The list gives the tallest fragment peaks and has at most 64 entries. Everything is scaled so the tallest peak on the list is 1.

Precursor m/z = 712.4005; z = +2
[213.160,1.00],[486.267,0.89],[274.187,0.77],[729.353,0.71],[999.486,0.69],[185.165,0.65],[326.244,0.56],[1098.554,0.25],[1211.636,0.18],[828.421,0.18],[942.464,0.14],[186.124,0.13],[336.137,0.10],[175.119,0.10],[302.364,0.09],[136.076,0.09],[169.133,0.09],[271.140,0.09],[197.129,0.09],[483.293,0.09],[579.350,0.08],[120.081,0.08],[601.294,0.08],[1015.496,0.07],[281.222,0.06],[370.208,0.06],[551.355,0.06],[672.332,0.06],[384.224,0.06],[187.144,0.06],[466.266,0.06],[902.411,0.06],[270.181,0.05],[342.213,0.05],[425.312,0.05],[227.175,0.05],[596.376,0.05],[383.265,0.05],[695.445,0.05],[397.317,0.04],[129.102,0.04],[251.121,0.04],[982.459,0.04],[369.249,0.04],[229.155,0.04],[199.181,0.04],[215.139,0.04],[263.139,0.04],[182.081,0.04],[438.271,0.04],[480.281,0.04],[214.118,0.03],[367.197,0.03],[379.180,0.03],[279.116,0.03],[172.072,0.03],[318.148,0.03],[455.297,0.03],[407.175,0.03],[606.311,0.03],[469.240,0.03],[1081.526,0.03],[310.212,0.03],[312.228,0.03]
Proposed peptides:
1. VILVGNVGADPDVR, 0.99
Calculated mass: 1422.7831 Da
Precursor error: +2.4 ppm
Bond coverage: 11 of 13
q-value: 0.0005
Annotation:
172.07  int(GN)
175.12  y1
185.17  a2
186.12  int(NV-CO)
199.18  int(IL-CO)
213.16  b2
214.12  int(NV)
227.18  int(IL)
270.18  int(LVG)
271.14  int(VGN)
274.19  y2
326.24  b3
370.21  int(VGNV)
383.27  int(ILVG)
384.22  int(LVGN)
397.32  a4
425.31  b4
469.24  y4-NH3
486.27  y4
579.35  b6-NH3
596.38  b6
601.29  y5
672.33  y6
695.45  b7
729.35  y7
828.42  y8
942.46  y9
982.46  y10-NH3
999.49  y10
1081.53  y11-NH3
1098.55  y11
1211.64  y12

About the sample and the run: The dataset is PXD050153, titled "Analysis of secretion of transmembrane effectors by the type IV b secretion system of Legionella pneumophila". The sample was sourced from Legionella pneumophila. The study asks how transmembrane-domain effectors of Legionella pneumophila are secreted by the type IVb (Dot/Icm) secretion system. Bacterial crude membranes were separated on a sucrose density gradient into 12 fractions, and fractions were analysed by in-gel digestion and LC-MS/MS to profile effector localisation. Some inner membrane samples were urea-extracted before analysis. The peptides result from digestion with trypsin. Acquisition: HCD on Q Exactive.